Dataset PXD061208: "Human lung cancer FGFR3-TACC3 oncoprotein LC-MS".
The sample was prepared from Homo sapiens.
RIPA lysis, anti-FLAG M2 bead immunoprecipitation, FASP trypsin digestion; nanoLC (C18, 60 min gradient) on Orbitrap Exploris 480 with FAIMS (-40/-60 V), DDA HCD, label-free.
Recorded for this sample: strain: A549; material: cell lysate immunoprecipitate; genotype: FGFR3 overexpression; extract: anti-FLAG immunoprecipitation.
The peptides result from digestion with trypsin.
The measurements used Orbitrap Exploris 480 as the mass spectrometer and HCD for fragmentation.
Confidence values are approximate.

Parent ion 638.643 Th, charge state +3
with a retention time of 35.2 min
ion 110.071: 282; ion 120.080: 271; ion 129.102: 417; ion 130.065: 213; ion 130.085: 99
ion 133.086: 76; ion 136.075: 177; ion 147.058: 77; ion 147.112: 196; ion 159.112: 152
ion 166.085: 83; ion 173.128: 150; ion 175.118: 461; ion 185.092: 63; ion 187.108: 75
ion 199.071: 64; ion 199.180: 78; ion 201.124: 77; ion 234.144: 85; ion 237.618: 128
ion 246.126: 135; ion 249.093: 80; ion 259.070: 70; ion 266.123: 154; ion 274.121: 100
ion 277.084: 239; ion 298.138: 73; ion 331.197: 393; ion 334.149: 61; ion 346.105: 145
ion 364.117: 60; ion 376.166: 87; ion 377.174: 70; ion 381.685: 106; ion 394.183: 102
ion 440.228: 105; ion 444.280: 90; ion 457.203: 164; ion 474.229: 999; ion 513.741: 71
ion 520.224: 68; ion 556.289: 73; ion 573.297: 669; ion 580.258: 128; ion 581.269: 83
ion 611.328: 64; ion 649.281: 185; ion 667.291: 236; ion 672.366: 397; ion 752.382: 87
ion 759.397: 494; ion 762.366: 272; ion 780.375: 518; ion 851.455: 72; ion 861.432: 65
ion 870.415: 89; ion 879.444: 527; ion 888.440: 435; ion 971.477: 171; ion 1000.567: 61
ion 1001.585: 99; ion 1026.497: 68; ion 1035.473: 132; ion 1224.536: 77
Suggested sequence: HQQWSLVM(ox)ESVVPSDR
Match probability: 0.99
PTMs: oxidation on M8
Formula: C82H128N24O27S
Calculated mass: 1912.9101 Da
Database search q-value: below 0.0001
Source protein: Fibroblast growth factor receptor 3 (FGFR3, P22607)
Location: 208-223
Protein's organism: Homo sapiens
Measured neutral mass: 1912.907 Da
Identified fragments: {"110.07": "imm H", "159.11": "internal SV-CO", "173.13": "internal SL-CO", "175.12": "y1+", "185.09": "internal PS", "187.11": "internal SV", "201.12": "internal SL", "237.62": "y4++", "266.12": "b2+", "277.08": "internal M(ox)E", "334.15": "b5++", "346.11": "internal M(ox)ES-H2O", "364.12": "internal M(ox)ES", "377.17": "y3+", "381.69": "b6-H2O++", "394.18": "b3+", "440.23": "b7++", "457.20": "y4-NH3+", "474.23": "y4+", "513.74": "b8++", "573.30": "y5+", "580.26": "b4+", "649.28": "b5-H2O+", "667.29": "b5+", "672.37": "y6+", "752.38": "a6+", "759.40": "y7+", "762.37": "b6-H2O+", "780.38": "b6+", "861.43": "b7-H2O+", "879.44": "b7+", "888.44": "y8+", "971.48": "y9-CH4SO+", "1035.47": "y9+", "1224.54": "b10-H2O+"}